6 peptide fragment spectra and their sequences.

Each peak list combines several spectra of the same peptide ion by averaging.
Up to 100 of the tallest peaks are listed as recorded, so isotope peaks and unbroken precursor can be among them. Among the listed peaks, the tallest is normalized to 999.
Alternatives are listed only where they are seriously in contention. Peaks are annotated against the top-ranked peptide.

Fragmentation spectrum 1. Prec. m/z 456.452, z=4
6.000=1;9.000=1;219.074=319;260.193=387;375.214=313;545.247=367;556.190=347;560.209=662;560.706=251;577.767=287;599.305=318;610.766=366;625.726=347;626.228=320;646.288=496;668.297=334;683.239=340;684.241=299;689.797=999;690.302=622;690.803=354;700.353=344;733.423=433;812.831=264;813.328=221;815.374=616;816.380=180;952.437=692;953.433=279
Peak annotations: 260.19 y2+ +LK, 375.21 y3+ +D, 599.31 y5+ +SH, 700.35 y6+ +T, 815.37 y7+ +D, 952.44 y8+ +H, 545.25 y9++ +H, 610.77 y10++ +M, 646.29 y11++ +A, 689.80 y12++ +S, 812.83 y14++ +DM, 219.07 MS internal, 690.30 y12++ isotope, 690.80 y12++ 2nd isotope, 813.33 y14++ isotope, 816.38 y7+ isotope, 953.43 y8+ isotope
Likeliest peptide: TPDMSAMHHDTSHDLK, near certain

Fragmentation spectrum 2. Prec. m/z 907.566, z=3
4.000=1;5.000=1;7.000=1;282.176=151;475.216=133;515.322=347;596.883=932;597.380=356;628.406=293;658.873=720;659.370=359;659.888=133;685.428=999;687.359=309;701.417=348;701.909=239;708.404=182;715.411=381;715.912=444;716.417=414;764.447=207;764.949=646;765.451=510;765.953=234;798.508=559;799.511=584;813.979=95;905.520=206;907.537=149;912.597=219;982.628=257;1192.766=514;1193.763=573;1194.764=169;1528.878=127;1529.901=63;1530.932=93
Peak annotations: 515.32 y5+, 628.41 y6+ +L, 685.43 y7+ +G, 798.51 y8+ +L, 982.63 y10+ +AI, 1192.77 y12+ +PL, 596.88 y12++, 475.22 b4+, 687.36 b6+ +VI, 658.87 b11++, 715.41 b12++ +L, 1528.88 b13+ +V, 764.95 b13++, 905.52 b16++ +PLA, 659.37 a6+, 282.18 PLA internal, 597.38 y12++ isotope, 715.91 b12++ isotope, 716.42 b12++ 2nd isotope, 765.45 b13++ isotope, 765.95 b13++ 2nd isotope, 1193.76 y12+ isotope, 1194.76 y12+ 2nd isotope, 1529.90 b13+ isotope
Likeliest peptide: TPEFVIKILQFLVPLAILGLAVAVR, very likely

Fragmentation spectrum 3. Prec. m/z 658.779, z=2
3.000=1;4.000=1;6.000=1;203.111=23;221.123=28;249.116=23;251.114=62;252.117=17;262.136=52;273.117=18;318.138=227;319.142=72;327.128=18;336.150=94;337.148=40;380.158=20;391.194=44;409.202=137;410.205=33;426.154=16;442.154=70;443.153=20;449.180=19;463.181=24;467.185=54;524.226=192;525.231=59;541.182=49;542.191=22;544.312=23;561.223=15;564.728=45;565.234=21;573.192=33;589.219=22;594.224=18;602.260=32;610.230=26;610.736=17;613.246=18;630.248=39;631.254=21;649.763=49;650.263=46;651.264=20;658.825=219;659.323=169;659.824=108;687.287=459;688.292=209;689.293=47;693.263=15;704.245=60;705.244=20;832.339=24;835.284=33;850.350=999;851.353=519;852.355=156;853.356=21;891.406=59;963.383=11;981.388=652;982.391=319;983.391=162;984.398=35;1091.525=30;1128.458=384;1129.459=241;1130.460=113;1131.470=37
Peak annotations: 262.14 y2+ +DK, 409.20 y3+ +F, 524.23 y4+ +D, 687.29 y5+ +Y, 850.35 y6+ +Y, 981.39 y7+ +M, 1128.46 y8+ +F, 564.73 y8++, 336.15 b3+ +STF, 467.19 b4+ +M, 630.25 b5+ +Y, 391.19 y3-H2O+, 832.34 y6-H2O+, 963.38 y7-H2O+, 318.14 b3-H2O+, 449.18 b4-H2O+, 602.26 a5+, 649.76 p-H2O++, 221.12 TF-CO internal, 249.12 TF internal, 327.13 YY internal, 380.16 TFM internal, 426.15 YDF internal, 442.15 YYD internal, 541.18 YDFD internal, 573.19 MYYD internal, 589.22 YYDF internal, 319.14 b3-H2O+ isotope, 337.15 b3+ isotope, 410.21 y3+ isotope, 443.15 YYD internal isotope, 525.23 y4+ isotope, 542.19 YDFD internal isotope, 565.23 y8++ isotope, 631.25 b5+ isotope, 650.26 p-H2O++ isotope, 688.29 y5+ isotope, 689.29 y5+ 2nd isotope, 851.35 y6+ isotope, 852.36 y6+ 2nd isotope, 853.36 y6+ 3rd isotope, 982.39 y7+ isotope, 983.39 y7+ 2nd isotope, 984.40 y7+ 3rd isotope, 1129.46 y8+ isotope, 1130.46 y8+ 2nd isotope, 1131.47 y8+ 3rd isotope
Likeliest peptide: STFMYYDFDK, near certain

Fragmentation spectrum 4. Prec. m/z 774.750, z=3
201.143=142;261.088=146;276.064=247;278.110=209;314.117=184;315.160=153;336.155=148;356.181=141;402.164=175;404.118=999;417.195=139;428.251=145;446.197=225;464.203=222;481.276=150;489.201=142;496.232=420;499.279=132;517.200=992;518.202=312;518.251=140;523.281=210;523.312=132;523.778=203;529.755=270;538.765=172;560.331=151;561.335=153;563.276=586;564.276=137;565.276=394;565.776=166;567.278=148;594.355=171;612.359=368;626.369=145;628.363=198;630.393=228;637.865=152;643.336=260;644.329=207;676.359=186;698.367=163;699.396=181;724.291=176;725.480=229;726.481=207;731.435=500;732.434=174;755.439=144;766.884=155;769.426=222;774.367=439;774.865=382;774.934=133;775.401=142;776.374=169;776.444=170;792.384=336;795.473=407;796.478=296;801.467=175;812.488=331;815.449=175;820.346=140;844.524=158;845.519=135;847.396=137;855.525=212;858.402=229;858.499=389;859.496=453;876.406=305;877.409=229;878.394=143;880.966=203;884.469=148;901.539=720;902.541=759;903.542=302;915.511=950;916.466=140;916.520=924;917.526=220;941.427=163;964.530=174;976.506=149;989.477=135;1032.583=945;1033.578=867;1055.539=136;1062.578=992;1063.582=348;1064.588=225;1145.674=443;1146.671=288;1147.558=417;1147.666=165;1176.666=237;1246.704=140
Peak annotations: 560.33 y5+, 801.47 y7+ +QL, 858.50 y8+ +G, 915.51 y9+ +G, 1062.58 y10+ +F, 1246.70 y12+ +AI, 698.37 y20+++, 464.20 b4+, 563.28 b5+ +V, 876.41 b8+ +PSE, 989.48 b9+ +L, 1147.56 b11+ +SA, 523.28 y10-NH3++, 446.20 b4-H2O+, 858.40 b8-H2O+, 315.16 QSV internal, 417.20 SELS internal, 428.25 LQSV internal, 523.78 y10-NH3++ isotope, 564.28 b5+ isotope, 877.41 b8+ isotope, 916.52 y9+ isotope, 917.53 y9+ 2nd isotope, 1063.58 y10+ isotope, 1064.59 y10+ 2nd isotope
Likeliest peptide: TQSFVPSELSAIFGGQLQSVVK, near certain

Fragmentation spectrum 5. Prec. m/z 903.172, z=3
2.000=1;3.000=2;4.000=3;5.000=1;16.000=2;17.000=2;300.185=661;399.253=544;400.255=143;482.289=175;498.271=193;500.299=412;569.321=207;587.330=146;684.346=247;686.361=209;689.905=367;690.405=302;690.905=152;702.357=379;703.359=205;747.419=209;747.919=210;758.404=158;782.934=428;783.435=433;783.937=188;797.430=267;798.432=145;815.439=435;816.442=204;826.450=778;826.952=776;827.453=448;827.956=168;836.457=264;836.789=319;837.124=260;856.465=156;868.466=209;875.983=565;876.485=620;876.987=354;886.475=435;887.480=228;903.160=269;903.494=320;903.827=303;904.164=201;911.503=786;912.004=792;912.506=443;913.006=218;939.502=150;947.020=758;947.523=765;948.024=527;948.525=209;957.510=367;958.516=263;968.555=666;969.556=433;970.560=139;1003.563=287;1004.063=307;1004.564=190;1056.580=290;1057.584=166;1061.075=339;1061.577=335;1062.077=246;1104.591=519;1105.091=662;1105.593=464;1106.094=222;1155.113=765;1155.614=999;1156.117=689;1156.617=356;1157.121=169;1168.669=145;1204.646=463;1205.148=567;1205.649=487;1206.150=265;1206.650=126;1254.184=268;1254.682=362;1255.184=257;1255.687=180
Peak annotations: 498.27 y4+, 968.56 y8+, 1168.67 y10+ +SL, 689.91 y12++ +PI, 747.42 y13++ +D, 782.93 y14++ +A, 826.45 y15++ +S, 875.98 y16++ +V, 911.50 y17++ +A, 947.02 y18++ +A, 1003.56 y19++ +L, 1061.08 y20++ +D, 1104.59 y21++ +S, 1155.11 y22++ +T, 1204.65 y23++ +V, 1254.18 y24++ +V, 836.46 y24+++, 300.19 b3+ +SIV, 399.25 b4+ +V, 500.30 b5+ +T, 587.33 b6+ +S, 702.36 b7+ +D, 815.44 b8+ +L, 886.48 b9+ +A, 957.51 b10+ +A, 1056.58 b11+ +V, 482.29 b5-H2O+, 569.32 b6-H2O+, 684.35 b7-H2O+, 797.43 b8-H2O+, 868.47 b9-H2O+, 939.50 b10-H2O+, 903.16 p+++, 400.26 b4+ isotope, 690.41 y12++ isotope, 690.91 y12++ 2nd isotope, 703.36 b7+ isotope, 747.92 y13++ isotope, 783.44 y14++ isotope, 783.94 y14++ 2nd isotope, 798.43 b8-H2O+ isotope, 816.44 b8+ isotope, 826.95 y15++ isotope, 827.45 y15++ 2nd isotope, 827.96 y15++ 3rd isotope, 836.79 y24+++ isotope, 837.12 y24+++ 2nd isotope, 876.49 y16++ isotope, 876.99 y16++ 2nd isotope, 887.48 b9+ isotope, 903.49 p+++ isotope, 903.83 p+++ 2nd isotope, 904.16 p+++ 3rd isotope, 912.00 y17++ isotope, 912.51 y17++ 2nd isotope, 913.01 y17++ 3rd isotope, 947.52 y18++ isotope, 948.02 y18++ 2nd isotope, 948.53 y18++ 3rd isotope, 958.52 b10+ isotope, 969.56 y8+ isotope, 970.56 y8+ 2nd isotope, 1004.06 y19++ isotope, 1004.56 y19++ 2nd isotope, 1057.58 b11+ isotope, 1061.58 y20++ isotope, 1062.08 y20++ 2nd isotope, 1105.09 y21++ isotope, 1105.59 y21++ 2nd isotope, 1106.09 y21++ 3rd isotope, 1155.61 y22++ isotope, 1156.12 y22++ 2nd isotope, 1156.62 y22++ 3rd isotope, 1205.15 y23++ isotope, 1205.65 y23++ 2nd isotope, 1206.15 y23++ 3rd isotope, 1254.68 y24++ isotope, 1255.18 y24++ 2nd isotope, 1255.69 y24++ 3rd isotope
Likeliest peptide: SIVVTSDLAAVSADPISLPLFIHSVR, near certain

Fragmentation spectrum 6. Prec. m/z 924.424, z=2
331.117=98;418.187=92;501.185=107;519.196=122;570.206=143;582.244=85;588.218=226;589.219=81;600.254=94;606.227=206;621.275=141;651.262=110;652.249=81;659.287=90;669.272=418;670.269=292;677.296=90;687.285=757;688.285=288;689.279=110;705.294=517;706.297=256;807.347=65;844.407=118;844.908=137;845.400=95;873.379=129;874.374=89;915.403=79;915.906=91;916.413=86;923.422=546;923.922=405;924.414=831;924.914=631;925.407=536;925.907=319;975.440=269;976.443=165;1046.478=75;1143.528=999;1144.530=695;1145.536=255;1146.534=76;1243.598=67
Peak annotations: 621.28 y6+, 807.35 y7+ +W, 975.44 y9+ +PA, 1046.48 y10+ +A, 1143.53 y11+ +P, 331.12 b3+ +SDQ, 519.20 b5+ +TS, 606.23 b6+ +S, 705.29 b7+ +V, 873.38 b9+ +PA, 501.19 b5-H2O+, 588.22 b6-H2O+, 687.29 b7-H2O+, 677.30 a7+, 915.40 p-H2O++, 924.41 p++, 589.22 b6-H2O+ isotope, 688.29 b7-H2O+ isotope, 689.28 b7-H2O+ 2nd isotope, 706.30 b7+ isotope, 874.37 b9+ isotope, 915.91 p-H2O++ isotope, 916.41 p-H2O++ 2nd isotope, 924.91 p++ isotope, 925.41 p++ 2nd isotope, 925.91 p++ 3rd isotope, 976.44 y9+ isotope, 1144.53 y11+ isotope, 1145.54 y11+ 2nd isotope, 1146.53 y11+ 3rd isotope
Likeliest peptide: SDQTSSVPAPAWSNDSAK, very likely

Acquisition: The sample material stems from Zea mays. Fragmentation mode: CID.